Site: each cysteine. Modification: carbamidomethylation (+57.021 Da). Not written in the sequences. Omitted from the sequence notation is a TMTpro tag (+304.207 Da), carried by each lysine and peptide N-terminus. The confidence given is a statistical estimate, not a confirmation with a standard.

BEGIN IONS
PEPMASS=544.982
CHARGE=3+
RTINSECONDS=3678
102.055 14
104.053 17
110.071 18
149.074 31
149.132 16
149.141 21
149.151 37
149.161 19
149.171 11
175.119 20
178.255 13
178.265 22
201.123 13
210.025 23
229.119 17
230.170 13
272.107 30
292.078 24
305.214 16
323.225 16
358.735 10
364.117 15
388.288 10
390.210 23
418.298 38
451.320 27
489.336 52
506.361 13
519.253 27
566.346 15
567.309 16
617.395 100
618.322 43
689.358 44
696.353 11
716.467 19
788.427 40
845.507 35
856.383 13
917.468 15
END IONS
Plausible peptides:
* LAQVEVAVESQR: firm, 99%
Modifications: only the fixed ones
Formula: C64[13C]7H122N18[15N]2O23
Theoretical neutral mass: 1631.9167 Da
Share of listed intensity explained: 54%
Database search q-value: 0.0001
Protein's organism: Mus musculus
Order taken from the database: S10-Q11
Assigned peaks: 102.055 -> immonium E | 175.119 -> y1 | 201.123 -> internal VE-CO | 229.119 -> internal VE | 305.214 -> tag ion | 390.210 -> y3 | 418.298 -> b1 | 489.336 -> b2 | 519.253 -> y4 | 617.395 -> b3 | 618.322 -> y5 | 689.358 -> y6 | 716.467 -> b4 | 788.427 -> y7 | 845.507 -> b5 | 917.468 -> y8

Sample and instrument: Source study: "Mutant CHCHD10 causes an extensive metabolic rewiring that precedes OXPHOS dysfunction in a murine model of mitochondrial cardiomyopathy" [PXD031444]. The sample was prepared from Mus musculus. The enzyme used for digestion was trypsin. Fragmentation was carried out by HCD, with Orbitrap Fusion Lumos as the instrument.